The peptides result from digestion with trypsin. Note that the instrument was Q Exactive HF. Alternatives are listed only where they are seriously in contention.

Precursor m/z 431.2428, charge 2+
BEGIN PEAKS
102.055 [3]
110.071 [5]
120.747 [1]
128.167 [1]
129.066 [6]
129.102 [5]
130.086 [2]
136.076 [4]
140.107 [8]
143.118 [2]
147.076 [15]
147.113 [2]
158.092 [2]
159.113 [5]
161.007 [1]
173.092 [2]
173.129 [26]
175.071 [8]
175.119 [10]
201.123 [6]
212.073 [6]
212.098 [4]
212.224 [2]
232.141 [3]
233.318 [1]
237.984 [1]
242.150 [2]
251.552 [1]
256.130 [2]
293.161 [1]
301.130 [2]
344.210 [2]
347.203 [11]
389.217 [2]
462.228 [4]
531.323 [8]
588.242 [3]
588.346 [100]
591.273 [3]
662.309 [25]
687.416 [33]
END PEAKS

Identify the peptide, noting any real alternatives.
1) SSVGK(prop)ATR | 90%

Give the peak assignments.
147.076  a2
158.092  y1-NH3
173.092  int AT
175.071  b2
175.119  y1
242.150  int GK(prop)
256.130  b3-H2O
344.210  y6^2
347.203  y3
531.323  y4
588.346  y5
687.416  y6

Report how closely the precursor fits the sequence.
With a calculated m/z of 431.2431, the error comes to -0.6 ppm.